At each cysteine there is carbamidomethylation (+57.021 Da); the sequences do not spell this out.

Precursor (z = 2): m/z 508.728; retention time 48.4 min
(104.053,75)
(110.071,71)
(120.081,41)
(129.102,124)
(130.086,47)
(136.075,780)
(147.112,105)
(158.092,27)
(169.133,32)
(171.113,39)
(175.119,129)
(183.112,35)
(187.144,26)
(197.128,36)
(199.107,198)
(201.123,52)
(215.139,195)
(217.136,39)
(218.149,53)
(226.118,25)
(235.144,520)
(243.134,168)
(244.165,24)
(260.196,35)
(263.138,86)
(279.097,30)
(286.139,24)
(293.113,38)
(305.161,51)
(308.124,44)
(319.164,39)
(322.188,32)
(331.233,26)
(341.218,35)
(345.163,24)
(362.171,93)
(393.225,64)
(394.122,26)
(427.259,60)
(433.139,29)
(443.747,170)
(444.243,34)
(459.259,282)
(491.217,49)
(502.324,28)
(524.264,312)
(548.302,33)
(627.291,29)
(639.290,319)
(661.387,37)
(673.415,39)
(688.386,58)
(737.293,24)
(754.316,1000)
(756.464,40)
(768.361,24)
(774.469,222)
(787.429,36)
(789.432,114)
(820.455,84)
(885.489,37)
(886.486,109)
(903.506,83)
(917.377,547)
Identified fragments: y1 at 175.119, y2 at 322.188, y3 at 393.225, y4 at 524.264, y5 at 639.290, y6 at 754.316, y7 at 917.377, b2 at 263.138, y1-NH3 at 158.092, y2-NH3 at 305.161, y6-NH3 at 737.293, a2 at 235.144, internal-YD at 279.097, internal-YDD at 394.122, internal-DDMA at 433.139, imm. M at 104.053, imm. F at 120.081, imm. Y at 136.075
Candidate sequences:
- VYDDMAFR (confident, 99%)
Modified residues: none; Molecular formula: C45H65N11O14S; Calculated monoisotopic mass: 1015.4433 Da; Bond coverage: 7 of 7; Source protein: Putative lipid scramblase CLPTM1 (CLPTM1, O96005); Residues: 470-477; Measured neutral mass: 1015.441 Da

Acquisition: Sample species: Homo sapiens. Experimental condition: material: retinal pigment epithelium, organelle-enriched fraction; clinical group: early AMD (Minnesota Grading System stage 2). Peptides were produced with trypsin as the protease. Spectrometer: Orbitrap Fusion Lumos.